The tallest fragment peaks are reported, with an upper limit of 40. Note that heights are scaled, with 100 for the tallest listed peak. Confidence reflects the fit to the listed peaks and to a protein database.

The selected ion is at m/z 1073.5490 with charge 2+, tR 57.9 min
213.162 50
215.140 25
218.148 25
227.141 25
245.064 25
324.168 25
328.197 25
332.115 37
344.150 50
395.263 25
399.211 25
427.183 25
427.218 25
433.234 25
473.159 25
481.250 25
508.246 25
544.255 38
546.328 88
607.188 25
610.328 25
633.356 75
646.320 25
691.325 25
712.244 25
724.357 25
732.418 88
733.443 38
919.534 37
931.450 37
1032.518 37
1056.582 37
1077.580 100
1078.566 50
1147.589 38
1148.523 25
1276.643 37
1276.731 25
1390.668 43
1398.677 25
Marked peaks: 218.148 (y2 +AK) | 433.234 (y4 +SQ) | 546.328 (y5 +L) | 633.356 (y6 +S) | 732.418 (y7 +V) | 1147.589 (y11) | 1276.643 (y12 +E) | 1390.668 (y13 +N) | 213.162 (b2 +LV) | 328.197 (y3-18) | 473.159 (internal NEDN)
Top candidate: LVVDESLNEDNSVVSLSQAK
Certainty: good, 90%
Also possible: none in contention
Calculated mass: 2145.0801 Da | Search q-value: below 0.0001 | Observed mass: 2145.083 Da | Order taken from the database: L1-V2, V3-L7, D10-V13, S17-Q18, A19-K20

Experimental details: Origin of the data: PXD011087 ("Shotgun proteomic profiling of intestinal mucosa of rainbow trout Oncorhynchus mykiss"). This one is from Oncorhynchus mykiss. Conditions of this sample: material: posterior intestinal mucosa; treatment: Yersinia ruckeri biotype 2 (A7959-11) bath exposure; time: 3 days post exposure; extract: FASP tryptic digest. The proteins had been digested by trypsin. Data acquired on TripleTOF 5600.